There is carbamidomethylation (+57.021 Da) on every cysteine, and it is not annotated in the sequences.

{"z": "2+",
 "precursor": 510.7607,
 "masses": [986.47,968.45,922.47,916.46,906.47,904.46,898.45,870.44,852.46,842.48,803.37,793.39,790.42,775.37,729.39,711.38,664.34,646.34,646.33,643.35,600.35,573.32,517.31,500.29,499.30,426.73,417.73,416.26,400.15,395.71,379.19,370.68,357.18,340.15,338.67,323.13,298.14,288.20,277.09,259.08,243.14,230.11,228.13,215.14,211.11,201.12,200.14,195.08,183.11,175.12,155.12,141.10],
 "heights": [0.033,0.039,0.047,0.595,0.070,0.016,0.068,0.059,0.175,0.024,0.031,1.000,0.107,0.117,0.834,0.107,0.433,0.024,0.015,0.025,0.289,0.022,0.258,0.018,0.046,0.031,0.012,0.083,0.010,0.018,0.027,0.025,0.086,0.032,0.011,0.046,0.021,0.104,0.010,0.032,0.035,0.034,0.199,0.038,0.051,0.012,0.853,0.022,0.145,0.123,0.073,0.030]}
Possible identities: {"NLEM[+15.9949]TQIR": "99%"}
Precursor error: -0.1 ppm
Bonds covered: 7 of 7
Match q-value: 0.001
Observed mass: 1019.507 Da
Stretches of unproven order: none
Peak assignments:
- 175.12: y1
- 288.20: y2
- 416.26: y3
- 517.31: y4
- 664.34: y5
- 793.39: y6
- 906.47: y7
- 228.13: b2
- 357.18: b3
- 499.30: y4-H2O
- 500.29: y4-NH3
- 600.35: y5-CH4SO
- 646.33: y5-H2O
- 729.39: y6-CH4SO
- 775.37: y6-H2O
- 842.48: y7-CH4SO
- 211.11: b2-NH3
- 340.15: b3-NH3
- 200.14: a2
- 215.14: int LE-CO
- 230.11: int TQ
- 243.14: int LE
- 259.08: int EM[+15.9949]-H2O
- 277.09: int EM[+15.9949]

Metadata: The study's record names Spodoptera frugiperda and Trichoplusia ni. The sample: strain: High Five; material: cells; extract: tryptic peptides, high pH reversed-phase prefractionated; method: MaxQuant Andromeda peak list, HCD FTMS. The protein sample was treated with trypsin for digestion. Charge deconvolution was applied to those fragments whose charge was readable.